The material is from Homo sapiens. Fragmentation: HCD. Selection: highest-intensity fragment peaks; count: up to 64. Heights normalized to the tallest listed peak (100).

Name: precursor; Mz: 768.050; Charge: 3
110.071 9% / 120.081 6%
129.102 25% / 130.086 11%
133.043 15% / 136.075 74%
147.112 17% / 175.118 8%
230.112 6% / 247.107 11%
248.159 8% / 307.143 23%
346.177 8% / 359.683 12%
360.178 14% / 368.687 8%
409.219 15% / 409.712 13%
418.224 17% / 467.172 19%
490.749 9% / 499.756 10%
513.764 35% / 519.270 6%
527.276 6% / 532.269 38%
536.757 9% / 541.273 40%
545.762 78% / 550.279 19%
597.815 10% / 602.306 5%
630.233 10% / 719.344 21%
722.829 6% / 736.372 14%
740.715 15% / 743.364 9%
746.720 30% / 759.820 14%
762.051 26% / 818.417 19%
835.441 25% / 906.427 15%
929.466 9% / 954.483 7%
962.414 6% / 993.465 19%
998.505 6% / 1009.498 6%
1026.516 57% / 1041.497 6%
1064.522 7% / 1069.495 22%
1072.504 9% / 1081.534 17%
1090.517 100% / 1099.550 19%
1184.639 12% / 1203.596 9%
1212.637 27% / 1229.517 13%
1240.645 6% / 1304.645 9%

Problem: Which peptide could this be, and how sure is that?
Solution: QPREPQVYTLPPSREEM[+15.9949]TK (0.90)

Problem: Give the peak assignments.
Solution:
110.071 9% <unknown> / 120.081 6% <unknown>
129.102 25% <y1-H2O+> / 130.086 11% <y1-NH3+>
133.043 15% <unknown> / 136.075 74% <imm(Y)>
147.112 17% <y1+> / 175.118 8% <unknown>
230.112 6% <unknown> / 247.107 11% <unknown>
248.159 8% <y2+> / 307.143 23% <unknown>
346.177 8% <unknown> / 359.683 12% <b6-H2O++>
360.178 14% <b6-NH3++> / 368.687 8% <b6++>
409.219 15% <b7-H2O++> / 409.712 13% <b7-NH3++>
418.224 17% <b7++> / 467.172 19% <unknown>
490.749 9% <b8-H2O++> / 499.756 10% <b8++>
513.764 35% <y9-CH4SO++> / 519.270 6% <unknown>
527.276 6% <unknown> / 532.269 38% <unknown>
536.757 9% <y9-H2O++> / 541.273 40% <b9-H2O++>
545.762 78% <y9++> / 550.279 19% <b9++>
597.815 10% <b10-H2O++> / 602.306 5% <y10++>
630.233 10% <unknown> / 719.344 21% <b6-NH3+>
722.829 6% <unknown> / 736.372 14% <b6+>
740.715 15% <unknown> / 743.364 9% <unknown>
746.720 30% <parent-CH4SO+++> / 759.820 14% <unknown>
762.051 26% <parent-H2O+++> / 818.417 19% <b7-NH3+>
835.441 25% <b7+> / 906.427 15% <unknown>
929.466 9% <y8-CH4SO+> / 954.483 7% <b16++>
962.414 6% <unknown> / 993.465 19% <y8+>
998.505 6% <b8+> / 1009.498 6% <unknown>
1026.516 57% <y9-CH4SO+> / 1041.497 6% <unknown>
1064.522 7% <unknown> / 1069.495 22% <unknown>
1072.504 9% <y9-H2O+> / 1081.534 17% <b9-H2O+>
1090.517 100% <y9+> / 1099.550 19% <b9+>
1184.639 12% <a10+> / 1203.596 9% <y10+>
1212.637 27% <b10+> / 1229.517 13% <unknown>
1240.645 6% <y11-CH4SO+> / 1304.645 9% <y11+>

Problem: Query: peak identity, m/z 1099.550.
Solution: That peak, m/z 1099.550, is b9+: the first 9 residues (QPREPQVYT), charge 1+.